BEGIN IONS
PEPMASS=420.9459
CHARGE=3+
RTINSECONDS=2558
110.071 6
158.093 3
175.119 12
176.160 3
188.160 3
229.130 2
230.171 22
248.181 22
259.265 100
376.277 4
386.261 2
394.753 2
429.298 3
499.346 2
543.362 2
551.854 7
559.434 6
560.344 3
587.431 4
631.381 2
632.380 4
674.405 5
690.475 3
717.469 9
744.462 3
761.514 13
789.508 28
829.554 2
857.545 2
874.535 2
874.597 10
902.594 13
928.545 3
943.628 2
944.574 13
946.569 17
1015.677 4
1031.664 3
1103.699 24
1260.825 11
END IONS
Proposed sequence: [+229.1629]-K[+229.1629]MAILAR (confidence 0.99)
Mods: a TMT 6/10/11-plex tag on the N-terminus and a TMT 6/10/11-plex tag on K1 | Error: +0.4 ppm | Share of listed intensity explained: 36% | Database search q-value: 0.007 | Source protein: Homoserine dehydrogenase (hom, P19582)
Ion assignments: y1-NH3 = 158.09, y1 = 175.12, y2-NH3 = 229.13, whole tag = 230.17, y5 = 543.36, a1 = 559.43, b1 = 587.43, y6 = 674.41, a2 = 690.48, a3 = 761.51, b3 = 789.51, a4 = 874.60, b4 = 902.59, b5 = 1015.68, prec = 1260.83

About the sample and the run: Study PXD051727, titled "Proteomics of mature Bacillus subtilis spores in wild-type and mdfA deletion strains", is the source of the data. The sample material stems from Bacillus subtilis PY79. Conditions of this sample: strain: PY79; material: mature spores; extract: high pH reversed-phase peptide fraction; fraction: 8. Enzyme used for proteolysis: trypsin. The instrument in this experiment was Orbitrap Fusion.